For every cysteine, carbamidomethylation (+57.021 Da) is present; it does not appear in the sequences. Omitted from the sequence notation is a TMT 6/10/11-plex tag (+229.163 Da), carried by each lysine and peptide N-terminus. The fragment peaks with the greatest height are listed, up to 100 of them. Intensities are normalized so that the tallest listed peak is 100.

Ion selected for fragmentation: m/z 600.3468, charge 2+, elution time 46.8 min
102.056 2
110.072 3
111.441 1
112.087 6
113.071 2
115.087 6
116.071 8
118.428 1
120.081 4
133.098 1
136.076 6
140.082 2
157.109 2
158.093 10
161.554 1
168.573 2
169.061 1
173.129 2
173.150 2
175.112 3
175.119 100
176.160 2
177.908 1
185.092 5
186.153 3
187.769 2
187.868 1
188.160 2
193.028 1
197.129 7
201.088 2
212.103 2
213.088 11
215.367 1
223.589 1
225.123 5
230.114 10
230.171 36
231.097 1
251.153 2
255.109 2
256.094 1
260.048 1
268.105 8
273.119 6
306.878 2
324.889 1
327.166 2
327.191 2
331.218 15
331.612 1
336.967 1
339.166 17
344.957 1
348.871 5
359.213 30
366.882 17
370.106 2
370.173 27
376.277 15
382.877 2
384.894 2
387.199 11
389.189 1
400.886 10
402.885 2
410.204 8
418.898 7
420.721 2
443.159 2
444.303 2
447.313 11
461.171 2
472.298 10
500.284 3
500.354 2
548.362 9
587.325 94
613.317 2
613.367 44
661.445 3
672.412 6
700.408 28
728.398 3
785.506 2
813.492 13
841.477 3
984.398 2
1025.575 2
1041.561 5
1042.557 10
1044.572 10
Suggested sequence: EIDILPDR
Conf.: confident
Other contenders: n/a
Monoisotopic mass: 1198.6760 Da; Error: +2.5 ppm; Protein: [Pyruvate dehydrogenase (acetyl-transferring)] kinase isozyme 4, mitochondrial (Pdk4, O70571); Location: 71-78; Taxon: Mus musculus; Order taken from the database: P6-D7
Identified fragments:
imm(E) 102.056
imm(R-17) 112.087
y1-18 157.109
y1-17 158.093
y1 175.119
int PD-28 185.092
int PD 213.088
cleaved tag 230.171
y2-17 273.119
a1 331.218
b1 359.213
y3-17 370.173
y3 387.199
a2 444.303
b2 472.298
y4 500.284
b3 587.325
y5 613.367
a4 672.412
b4 700.408
y6 728.398
b5 813.492
y7 841.477
b7 1025.575

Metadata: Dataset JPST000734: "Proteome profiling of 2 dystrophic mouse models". The sample under study is from Mus musculus. Digestion protease: trypsin. Measured on Q Exactive (HCD).